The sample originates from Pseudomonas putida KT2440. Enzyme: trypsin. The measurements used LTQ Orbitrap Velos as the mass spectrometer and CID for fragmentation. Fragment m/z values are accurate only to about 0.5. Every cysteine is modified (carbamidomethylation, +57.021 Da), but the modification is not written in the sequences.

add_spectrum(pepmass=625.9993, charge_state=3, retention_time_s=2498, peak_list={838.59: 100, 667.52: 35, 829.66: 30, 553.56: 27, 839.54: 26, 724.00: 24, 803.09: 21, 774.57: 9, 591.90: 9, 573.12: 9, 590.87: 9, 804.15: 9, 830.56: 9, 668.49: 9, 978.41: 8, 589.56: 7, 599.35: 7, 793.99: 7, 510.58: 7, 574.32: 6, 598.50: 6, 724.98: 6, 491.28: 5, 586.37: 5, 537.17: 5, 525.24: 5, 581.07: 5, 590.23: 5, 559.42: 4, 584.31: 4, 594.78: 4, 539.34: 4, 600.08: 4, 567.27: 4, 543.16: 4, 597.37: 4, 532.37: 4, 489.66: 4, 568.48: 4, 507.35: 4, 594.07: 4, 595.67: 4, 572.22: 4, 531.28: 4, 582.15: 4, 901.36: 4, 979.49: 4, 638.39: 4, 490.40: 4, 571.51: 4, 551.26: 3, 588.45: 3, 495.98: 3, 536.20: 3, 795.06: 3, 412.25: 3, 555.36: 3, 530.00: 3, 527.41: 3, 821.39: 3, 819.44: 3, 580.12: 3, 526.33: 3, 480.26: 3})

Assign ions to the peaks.
m/z 491.28: y4
m/z 978.41: y9
m/z 667.52: y12^2
m/z 724.00: y13^2
m/z 774.57: y14^2
m/z 803.09: y15^2
m/z 838.59: y16^2
m/z 829.66: y16-18^2
m/z 553.56: y10^2 or y16-18^3
m/z 979.49: y9 13C

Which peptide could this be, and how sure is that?
TVAGTLLNKPGGYISNDR
Conf.: 99%

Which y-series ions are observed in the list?
y4, y9, y12, y13, y14, y15 and y16.

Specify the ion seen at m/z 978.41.
At m/z 978.41: y9, corresponding to the last 9 residues (PGGYISNDR), charge 1+.

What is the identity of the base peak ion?
Assignment for m/z 838.59: y16^2, i.e. the last 16 residues (AGTLLNKPGGYISNDR), charge 2+.